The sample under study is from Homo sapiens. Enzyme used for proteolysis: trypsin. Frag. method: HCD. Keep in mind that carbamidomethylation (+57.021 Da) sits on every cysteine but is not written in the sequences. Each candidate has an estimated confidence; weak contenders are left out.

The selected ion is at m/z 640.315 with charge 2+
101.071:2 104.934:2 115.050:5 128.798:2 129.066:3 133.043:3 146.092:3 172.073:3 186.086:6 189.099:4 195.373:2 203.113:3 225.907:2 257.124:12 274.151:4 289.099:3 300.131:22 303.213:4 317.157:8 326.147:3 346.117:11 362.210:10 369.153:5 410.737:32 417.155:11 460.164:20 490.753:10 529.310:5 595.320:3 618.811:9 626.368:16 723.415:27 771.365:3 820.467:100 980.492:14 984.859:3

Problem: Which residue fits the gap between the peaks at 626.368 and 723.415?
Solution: For a gap of 97.047, the match is proline (P), with residue mass 97.053.

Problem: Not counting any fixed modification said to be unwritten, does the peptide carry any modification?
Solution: Yes. Reportable: carbamylation on the N-terminus.

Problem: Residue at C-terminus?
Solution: That is lysine (K).

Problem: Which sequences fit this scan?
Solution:
1. [+43.0058]-AGQCPPPPERK: 0.99

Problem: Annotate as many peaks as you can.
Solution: y2 (303.213); y4 (529.310); y5 (626.368); y6 (723.415); y6 2+ (362.210); y7 (820.467); y7 2+ (410.737); y8 (980.492); y8 2+ (490.753); b1 (115.050); b2 (172.073); b3 (300.131); b4 (460.164); int GQ (186.086); int QC (289.099); int GQC (346.117); immonium Q (101.071); immonium C(cam) (133.043)